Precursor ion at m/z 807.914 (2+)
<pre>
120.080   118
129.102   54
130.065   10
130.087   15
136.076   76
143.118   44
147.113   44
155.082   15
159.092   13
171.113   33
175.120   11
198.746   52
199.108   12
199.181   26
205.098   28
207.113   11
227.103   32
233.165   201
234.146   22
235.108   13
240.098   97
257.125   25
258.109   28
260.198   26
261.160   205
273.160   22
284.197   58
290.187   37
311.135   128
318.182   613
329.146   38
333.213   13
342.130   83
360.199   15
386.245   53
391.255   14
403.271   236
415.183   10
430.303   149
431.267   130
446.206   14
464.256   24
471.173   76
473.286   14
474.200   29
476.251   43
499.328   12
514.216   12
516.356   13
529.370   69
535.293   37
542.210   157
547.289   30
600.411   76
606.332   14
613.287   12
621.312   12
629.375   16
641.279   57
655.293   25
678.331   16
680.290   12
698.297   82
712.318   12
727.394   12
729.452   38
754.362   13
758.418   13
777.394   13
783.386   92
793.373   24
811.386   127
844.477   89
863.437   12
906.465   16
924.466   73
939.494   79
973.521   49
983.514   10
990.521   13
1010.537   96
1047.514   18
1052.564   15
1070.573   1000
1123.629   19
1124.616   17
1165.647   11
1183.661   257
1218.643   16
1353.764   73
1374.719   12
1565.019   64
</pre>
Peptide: EQAYIAGYLAAMVSK (0.90)
PTMs: none
Formula: C73H115N17O22S
Cleavages seen: 11 of 14
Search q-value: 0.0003
Order taken from the database: E1-Q2, G7-L9
Matched peaks:
  311.14 b3-H2O
  240.10 b2-H2O
  1010.54 y10
  939.49 y9
  136.08 Y immonium
  129.10 y1-H2O
  147.11 y1
  329.15 b3
  535.29 y5
  474.20 b4-H2O
  258.11 b2
  464.26 y4
  234.15 y2
  1123.63 y11
  130.09 y1-NH3
  606.33 y6
  333.21 y3
Likely interfering peptide: IFGILPEDEAVGLIK, 2+, precursor 807.46. Ions: y2 260.20, b2 261.16, b3 318.18, y4 430.30, b4 431.27, y5 529.37, y6 600.41, y7 729.45, y8 844.48, y9 973.52, y10 1070.57, y11 1183.66, y13 1353.76

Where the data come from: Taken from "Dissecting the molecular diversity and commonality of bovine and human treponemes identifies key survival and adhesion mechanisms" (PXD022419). The sample: organism: Treponema phagedenis; material: cell pellet. The digestion used trypsin. These spectra were measured on Q Exactive.